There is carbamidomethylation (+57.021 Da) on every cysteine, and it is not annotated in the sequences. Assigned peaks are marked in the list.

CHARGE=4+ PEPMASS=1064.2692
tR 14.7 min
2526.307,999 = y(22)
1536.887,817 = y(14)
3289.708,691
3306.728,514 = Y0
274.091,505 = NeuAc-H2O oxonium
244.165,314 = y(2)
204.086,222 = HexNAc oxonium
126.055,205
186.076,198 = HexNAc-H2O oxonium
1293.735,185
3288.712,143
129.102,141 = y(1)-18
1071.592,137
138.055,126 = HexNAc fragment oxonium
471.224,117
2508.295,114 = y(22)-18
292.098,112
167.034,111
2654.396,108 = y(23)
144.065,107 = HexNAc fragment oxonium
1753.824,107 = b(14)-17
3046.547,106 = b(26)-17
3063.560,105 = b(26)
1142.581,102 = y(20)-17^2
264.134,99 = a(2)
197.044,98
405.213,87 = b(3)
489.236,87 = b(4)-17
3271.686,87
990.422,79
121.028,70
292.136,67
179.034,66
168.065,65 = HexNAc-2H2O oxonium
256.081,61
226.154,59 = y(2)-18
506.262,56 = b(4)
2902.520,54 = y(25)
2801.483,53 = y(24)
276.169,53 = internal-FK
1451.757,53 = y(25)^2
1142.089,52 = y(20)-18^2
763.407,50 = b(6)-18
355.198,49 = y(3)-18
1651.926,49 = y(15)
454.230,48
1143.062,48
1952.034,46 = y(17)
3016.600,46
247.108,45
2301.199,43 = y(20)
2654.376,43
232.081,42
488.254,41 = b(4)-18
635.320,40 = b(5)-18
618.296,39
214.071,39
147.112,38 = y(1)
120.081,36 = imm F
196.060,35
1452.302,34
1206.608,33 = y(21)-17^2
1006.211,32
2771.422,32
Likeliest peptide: QYLTFKPQTFTYHDPVLRPGILGNFEPK, carrying O-linked sugar of composition HexNAc1Hex1NeuAc2 (+947.323 Da) at an undetermined site (prob. 90%)

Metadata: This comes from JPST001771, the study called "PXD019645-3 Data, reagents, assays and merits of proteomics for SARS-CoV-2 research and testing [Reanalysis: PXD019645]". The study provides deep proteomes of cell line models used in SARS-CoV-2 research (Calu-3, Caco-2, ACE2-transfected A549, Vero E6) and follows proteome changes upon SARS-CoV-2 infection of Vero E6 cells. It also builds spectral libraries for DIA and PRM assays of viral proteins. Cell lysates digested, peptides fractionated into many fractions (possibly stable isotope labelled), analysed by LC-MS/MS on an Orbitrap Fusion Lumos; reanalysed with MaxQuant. The sample: material: cells. The peptides come from proteins digested with trypsin. Which instrument? Orbitrap Fusion Lumos.